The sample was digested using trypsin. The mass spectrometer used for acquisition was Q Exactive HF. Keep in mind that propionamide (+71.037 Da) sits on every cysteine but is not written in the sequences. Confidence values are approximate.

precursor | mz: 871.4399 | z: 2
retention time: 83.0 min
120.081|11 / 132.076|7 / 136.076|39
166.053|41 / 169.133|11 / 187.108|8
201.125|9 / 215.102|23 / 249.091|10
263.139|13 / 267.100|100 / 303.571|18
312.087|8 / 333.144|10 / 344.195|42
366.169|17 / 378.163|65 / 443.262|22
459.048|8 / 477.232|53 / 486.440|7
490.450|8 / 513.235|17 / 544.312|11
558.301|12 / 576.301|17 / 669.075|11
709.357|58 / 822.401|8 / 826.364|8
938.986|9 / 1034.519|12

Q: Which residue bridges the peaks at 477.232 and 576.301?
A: The gap comes to 99.069. The residue that fits is valine (V), residue mass 99.068.

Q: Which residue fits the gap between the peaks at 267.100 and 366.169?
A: The gap amounts to 99.069; the matching residue is valine (V) at residue mass 99.068.

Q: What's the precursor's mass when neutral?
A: With 1.00728 as the proton mass, (m/z − 1.00728) × 2 = 1740.865 Da.

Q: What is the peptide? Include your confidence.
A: DVYVVTDQIPVFVTM(+15.99)
P(correct): 99%

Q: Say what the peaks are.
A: F immonium (120.081); Y immonium (136.076); y1 (166.053); a2 (187.108); int(VT) (201.125); b2 (215.102); y2-18 (249.091); int(VY) (263.139); y2 (267.100); int(PVF) (344.195); y3 (366.169); b3 (378.163); int(PVFV) (443.262); b4 (477.232); y4 (513.235); int(PVFVT) (544.312); b5 (576.301); y6 (709.357)

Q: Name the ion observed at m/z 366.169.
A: The ion at m/z 366.169 is y3, corresponding to the last 3 residues (VTM), charge 1+.